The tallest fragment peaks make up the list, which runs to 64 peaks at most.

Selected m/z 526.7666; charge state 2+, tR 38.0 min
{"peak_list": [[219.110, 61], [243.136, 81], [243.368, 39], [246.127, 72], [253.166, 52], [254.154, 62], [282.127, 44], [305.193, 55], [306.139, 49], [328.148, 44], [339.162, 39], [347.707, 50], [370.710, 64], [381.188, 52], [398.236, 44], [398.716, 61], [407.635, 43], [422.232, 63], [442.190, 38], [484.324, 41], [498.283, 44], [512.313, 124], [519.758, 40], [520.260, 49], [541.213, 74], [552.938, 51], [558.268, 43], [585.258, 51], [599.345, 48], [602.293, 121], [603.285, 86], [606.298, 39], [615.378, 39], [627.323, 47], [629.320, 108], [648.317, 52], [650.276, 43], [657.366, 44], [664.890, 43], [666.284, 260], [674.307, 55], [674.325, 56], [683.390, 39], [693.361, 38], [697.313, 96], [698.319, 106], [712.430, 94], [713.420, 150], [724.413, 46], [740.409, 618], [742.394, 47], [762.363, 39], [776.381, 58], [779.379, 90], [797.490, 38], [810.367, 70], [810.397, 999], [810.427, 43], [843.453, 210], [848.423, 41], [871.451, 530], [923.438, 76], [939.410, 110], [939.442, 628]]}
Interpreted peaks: [(541.21, "y4"), (697.31, "y5 +R"), (810.40, "y6 +I"), (939.44, "y7 +E"), (243.14, "b2 +IE"), (512.31, "b4 +IR"), (305.19, "b5^2+ +P"), (740.41, "b6 +M"), (370.71, "b6^2+"), (871.45, "b7 +M"), (484.32, "a4"), (843.45, "a7"), (498.28, "int IRPM")]
Candidate sequences:
1. IEIRPMMY, confident, 99%
Formula: C47H77N11O12S2; Calculated monoisotopic mass: 1051.5195 Da; Intensity explained: 53%; Cleavages seen: 7 of 7; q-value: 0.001; Source protein: Dihydrolipoyllysine-residue succinyltransferase component of 2-oxoglutarate dehydrogenase complex (sucB, A0A0H3C529); Neutral mass: 1051.519 Da; Cleavage: one end was not made by the enzyme

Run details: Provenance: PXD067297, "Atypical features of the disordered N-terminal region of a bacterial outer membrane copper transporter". The sample is from Caulobacter vibrioides NA1000. Sample conditions: strain: NA1000; medium: PYE. Digested with trypsin. Run on timsTOF Pro.